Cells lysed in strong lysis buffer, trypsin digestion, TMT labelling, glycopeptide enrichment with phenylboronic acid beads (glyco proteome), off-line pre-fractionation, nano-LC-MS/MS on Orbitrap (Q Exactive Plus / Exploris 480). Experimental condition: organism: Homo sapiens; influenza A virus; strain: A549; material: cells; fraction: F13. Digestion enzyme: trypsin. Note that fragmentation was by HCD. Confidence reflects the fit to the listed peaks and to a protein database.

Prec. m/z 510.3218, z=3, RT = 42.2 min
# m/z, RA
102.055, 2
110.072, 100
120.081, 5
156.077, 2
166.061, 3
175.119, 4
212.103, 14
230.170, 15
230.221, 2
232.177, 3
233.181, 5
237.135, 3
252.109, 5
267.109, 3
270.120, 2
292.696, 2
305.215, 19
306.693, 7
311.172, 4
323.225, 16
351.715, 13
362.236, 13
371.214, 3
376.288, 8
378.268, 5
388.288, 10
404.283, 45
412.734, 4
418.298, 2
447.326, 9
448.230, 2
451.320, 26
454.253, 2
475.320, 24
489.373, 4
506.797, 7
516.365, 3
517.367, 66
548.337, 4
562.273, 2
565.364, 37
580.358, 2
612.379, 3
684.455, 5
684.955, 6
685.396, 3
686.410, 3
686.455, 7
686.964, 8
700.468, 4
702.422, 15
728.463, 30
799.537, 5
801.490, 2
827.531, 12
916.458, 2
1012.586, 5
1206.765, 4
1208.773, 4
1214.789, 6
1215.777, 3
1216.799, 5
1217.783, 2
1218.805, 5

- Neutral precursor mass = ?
  1527.944 Da [(m/z − 1.00728) × 3].

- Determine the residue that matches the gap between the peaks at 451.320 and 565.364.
  The gap equals 114.044 and corresponds to asparagine (N), which has a residue mass of 114.043.

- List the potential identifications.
  [TMTpro]-VIPNVHNK[TMTpro]
Posterior probability: 0.99
Competing matches: none

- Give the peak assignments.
  451.320: y(1) +K[TMTpro]; 565.364: y(2) +N; 702.422: y(3) +H; 351.715: y(3)++; 801.490: y(4) +V; 1012.586: y(6) +PN; 506.797: y(6)++; 404.283: b(1) +[TMTpro]-V; 517.367: b(2) +I; 728.463: b(4) +PN; 827.531: b(5) +V; 548.337: y(2)-NH3; 685.396: y(3)-NH3; 376.288: a(1); 489.373: a(2); 700.468: a(4); 799.537: a(5); 212.103: PN internal; 237.135: VH internal; 252.109: HN internal; 311.172: PNV internal; 448.230: PNVH internal; 562.273: PNVHN internal; 110.072: H immonium; 305.215: whole tag

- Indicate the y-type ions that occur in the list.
  y1, y2, y3, y4 and y6.

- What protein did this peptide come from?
  InaD-like protein (PATJ, Q8NI35, Homo sapiens), residues 1165 to 1172.

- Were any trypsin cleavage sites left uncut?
  It has none.